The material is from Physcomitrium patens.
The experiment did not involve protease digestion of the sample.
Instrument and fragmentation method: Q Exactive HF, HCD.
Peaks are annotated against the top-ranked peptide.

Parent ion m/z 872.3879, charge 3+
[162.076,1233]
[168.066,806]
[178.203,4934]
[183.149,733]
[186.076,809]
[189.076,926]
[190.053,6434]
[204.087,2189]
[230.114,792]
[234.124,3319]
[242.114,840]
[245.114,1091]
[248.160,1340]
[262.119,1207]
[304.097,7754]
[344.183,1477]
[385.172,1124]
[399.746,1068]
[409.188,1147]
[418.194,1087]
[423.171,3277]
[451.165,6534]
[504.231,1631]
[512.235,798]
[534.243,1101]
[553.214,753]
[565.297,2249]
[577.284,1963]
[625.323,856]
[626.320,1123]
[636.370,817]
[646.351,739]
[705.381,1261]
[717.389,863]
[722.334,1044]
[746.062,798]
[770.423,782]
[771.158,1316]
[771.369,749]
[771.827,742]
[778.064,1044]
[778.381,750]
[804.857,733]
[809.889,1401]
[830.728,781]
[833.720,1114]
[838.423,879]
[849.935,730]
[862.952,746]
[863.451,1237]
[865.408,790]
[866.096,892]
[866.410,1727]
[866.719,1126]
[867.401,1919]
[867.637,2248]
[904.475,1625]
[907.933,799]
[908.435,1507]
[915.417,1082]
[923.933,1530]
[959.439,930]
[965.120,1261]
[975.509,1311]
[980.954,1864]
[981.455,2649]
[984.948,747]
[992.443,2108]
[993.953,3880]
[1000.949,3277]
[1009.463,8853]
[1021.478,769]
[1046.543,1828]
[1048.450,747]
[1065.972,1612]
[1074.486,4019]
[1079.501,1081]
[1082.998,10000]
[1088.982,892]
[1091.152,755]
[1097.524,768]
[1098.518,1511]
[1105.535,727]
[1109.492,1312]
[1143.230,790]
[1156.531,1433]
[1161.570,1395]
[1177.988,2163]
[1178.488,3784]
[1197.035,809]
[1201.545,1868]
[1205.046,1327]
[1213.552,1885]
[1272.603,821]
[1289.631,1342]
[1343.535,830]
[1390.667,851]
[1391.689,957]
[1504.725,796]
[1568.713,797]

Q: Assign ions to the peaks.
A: b1 at 190.053, int TQ at 230.114, int NF-CO at 234.124, y4-NH3++ at 245.114, y2 at 248.160, int NF at 262.119, b2 at 304.097, int NFF at 409.188, a3 at 423.171, b3 at 451.165, y5 at 577.284, y6 at 705.381, y20+++ at 722.334, y15++ at 809.889, precursor-NH3+++ at 866.719, y8 at 904.475, y17-NH3++ at 915.417, y17++ at 923.933, y9 at 975.509, y18++ at 980.954, y18++ M+1 at 981.455, y19-NH3++ at 1000.949, y19++ at 1009.463, y10 at 1046.543, y20-NH3++ at 1074.486, y20++ at 1082.998, y21++ at 1156.531, y11 at 1161.570, y22-NH3++ at 1205.046, y22++ at 1213.552, y12-NH3 at 1272.603, y12 at 1289.631, y14 at 1504.725

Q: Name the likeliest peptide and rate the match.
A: (+42.01)-M(+15.99)NFFGNNNNNTQDAAAQKAEETK (99%)